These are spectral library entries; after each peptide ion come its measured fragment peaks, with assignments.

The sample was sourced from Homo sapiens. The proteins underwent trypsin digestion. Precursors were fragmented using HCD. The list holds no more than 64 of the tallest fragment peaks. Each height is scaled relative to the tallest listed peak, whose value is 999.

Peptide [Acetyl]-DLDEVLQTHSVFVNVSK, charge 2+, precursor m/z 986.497
120.081 276 F immonium
129.101 230 y1-H2O
130.086 230 y1-NH3
134.167 80
147.113 356 y1
173.128 206
186.123 68 internal-VN-CO
193.999 68
201.122 180 internal-LD-CO
214.118 69 internal-VN
216.134 116 y2-H2O
229.117 141 internal-LD
234.145 598 y2
243.133 397 a2
245.077 138 internal-DE
271.129 184 b2
294.180 90
297.154 72
316.149 435
333.213 155 y3
379.597 71
386.154 718 b3
407.148 67
447.256 375 y4
458.671 70
487.208 167
515.197 999 b4
516.207 104
546.329 152 y5
600.148 68
614.267 439 b5
693.404 196 y6
727.361 137 b6
843.204 94
879.514 218
885.253 81
912.508 119
938.481 73
1016.582 286
1093.569 71
1107.645 93
1117.592 453 y10
1118.640 120
1177.586 70
1180.610 130
1228.685 166
1245.711 313
1261.643 170
1263.118 101
1265.145 72
1279.657 245
1358.748 614 y12
1359.801 286
1392.387 73
1426.689 318 b12
1427.750 169
1457.877 171
1470.811 71
1525.819 198
1526.824 221
1639.860 204
1738.896 258 b15
1739.948 126
1913.431 83
Reliability: 0.90